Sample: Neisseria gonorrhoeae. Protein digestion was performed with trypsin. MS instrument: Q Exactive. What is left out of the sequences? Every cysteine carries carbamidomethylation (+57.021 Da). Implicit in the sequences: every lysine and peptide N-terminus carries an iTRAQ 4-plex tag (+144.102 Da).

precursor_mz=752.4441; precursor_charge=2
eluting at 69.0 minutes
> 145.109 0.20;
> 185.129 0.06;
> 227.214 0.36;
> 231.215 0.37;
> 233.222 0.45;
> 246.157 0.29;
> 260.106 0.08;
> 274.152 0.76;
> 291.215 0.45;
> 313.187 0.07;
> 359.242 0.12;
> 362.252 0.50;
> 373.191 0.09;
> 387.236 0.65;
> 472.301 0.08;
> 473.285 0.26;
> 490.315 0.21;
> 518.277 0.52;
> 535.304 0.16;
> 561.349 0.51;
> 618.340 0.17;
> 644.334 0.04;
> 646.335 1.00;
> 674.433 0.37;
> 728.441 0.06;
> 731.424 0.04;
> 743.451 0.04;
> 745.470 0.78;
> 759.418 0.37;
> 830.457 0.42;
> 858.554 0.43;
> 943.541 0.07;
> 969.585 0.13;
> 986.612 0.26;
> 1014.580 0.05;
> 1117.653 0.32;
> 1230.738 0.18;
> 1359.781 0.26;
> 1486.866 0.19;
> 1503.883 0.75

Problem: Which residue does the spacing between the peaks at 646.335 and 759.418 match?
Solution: The peaks are 113.083 apart, matching leucine or isoleucine (L/I) with residue mass 113.084.

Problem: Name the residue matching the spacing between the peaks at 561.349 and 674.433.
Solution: The residue mass of leucine or isoleucine (L/I) is 113.084, which matches the gap of 113.084.

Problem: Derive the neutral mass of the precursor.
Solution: Mass (neutral) 1502.874 Da, computed as (m/z − 1.00728) × 2.

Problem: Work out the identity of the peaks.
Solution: {"291.215": "y1", "362.252": "y2", "490.315": "y3", "561.349": "y4", "674.433": "y5", "745.470": "y6", "858.554": "y7", "986.612": "y8", "1117.653": "y9", "1230.738": "y10", "274.152": "b1", "387.236": "b2", "518.277": "b3", "646.335": "b4", "759.418": "b5", "830.457": "b6", "943.541": "b7", "1014.580": "b8", "472.301": "y3-H2O", "473.285": "y3-NH3", "728.441": "y6-NH3", "969.585": "y8-NH3", "246.157": "a1", "359.242": "a2", "618.340": "a4", "731.424": "a5", "1503.883": "precursor", "185.129": "internal IA", "260.106": "internal MQ", "313.187": "internal QIA", "373.191": "internal IMQ", "145.109": "tag ion"}

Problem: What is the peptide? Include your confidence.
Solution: EIMQIALAQAK (prob. 99%)

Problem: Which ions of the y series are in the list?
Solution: y1, y2, y3, y4, y5, y6, y7, y8, y9 and y10.

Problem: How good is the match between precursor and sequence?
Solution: Theory gives m/z 752.4440; the error is then +0.2 ppm.

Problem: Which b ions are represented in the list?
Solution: b1, b2, b3, b4, b5, b6, b7 and b8.

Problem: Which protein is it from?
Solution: Polyribonucleotide nucleotidyltransferase (pnp, Q5F9Q7), residues 518 to 528.